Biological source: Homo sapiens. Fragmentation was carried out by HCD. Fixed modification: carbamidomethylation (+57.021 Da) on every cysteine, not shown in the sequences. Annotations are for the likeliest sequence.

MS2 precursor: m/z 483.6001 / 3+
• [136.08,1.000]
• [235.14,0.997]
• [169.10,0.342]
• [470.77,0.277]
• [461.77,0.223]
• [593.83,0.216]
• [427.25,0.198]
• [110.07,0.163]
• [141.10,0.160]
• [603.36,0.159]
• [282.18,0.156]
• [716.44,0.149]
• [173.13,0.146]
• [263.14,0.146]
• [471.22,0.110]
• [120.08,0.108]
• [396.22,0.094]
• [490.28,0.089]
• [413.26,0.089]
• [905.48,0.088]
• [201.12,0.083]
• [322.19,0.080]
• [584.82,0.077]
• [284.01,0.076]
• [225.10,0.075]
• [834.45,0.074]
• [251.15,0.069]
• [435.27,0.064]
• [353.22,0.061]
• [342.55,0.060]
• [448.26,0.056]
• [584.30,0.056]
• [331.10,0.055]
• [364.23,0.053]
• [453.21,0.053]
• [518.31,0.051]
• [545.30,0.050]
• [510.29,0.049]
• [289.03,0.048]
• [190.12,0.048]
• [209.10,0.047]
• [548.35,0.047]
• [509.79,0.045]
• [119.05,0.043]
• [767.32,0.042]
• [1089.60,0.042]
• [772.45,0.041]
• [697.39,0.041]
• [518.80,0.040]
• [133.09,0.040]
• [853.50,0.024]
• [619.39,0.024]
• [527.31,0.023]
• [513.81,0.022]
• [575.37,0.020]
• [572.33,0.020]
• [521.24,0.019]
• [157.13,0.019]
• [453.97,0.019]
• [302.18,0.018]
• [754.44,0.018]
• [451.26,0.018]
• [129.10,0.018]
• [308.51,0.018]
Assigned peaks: y4 (471.22), y5 (584.30), y6 (697.39), y7 (834.45), y8 (905.48), y9^2 (509.79), y10 (1089.60), y10^2 (545.30), y11^2 (593.83), y11^3 (396.22), b2 (263.14), y4-18 (453.21), y11-18^2 (584.82), a2 (235.14), int PA-28 (141.10), int PA (169.10), int SL-28 (173.13), int SL (201.12), int AH (209.10), int HS (225.10), int HL (251.15), int PAI (282.18), int IAH (322.19), int PAIA (353.22), int HLI (364.23), int IAHL (435.27), int PAIAH (490.28), int PAIAHL (603.36), immonium H (110.07), immonium Y (136.08), y9^2 iso1 (510.29)
Sequences that fit: {"YVPAIAHLIHSLN[Deamidated]": "99%"}
PTMs: deamidation on N13; Chemical formula: C68H105N17O18; Precursor mass error: -2.7 ppm; Matched intensity: 71%; Backbone bonds with an ion: 8 of 12; Precursor neutral mass: 1447.778 Da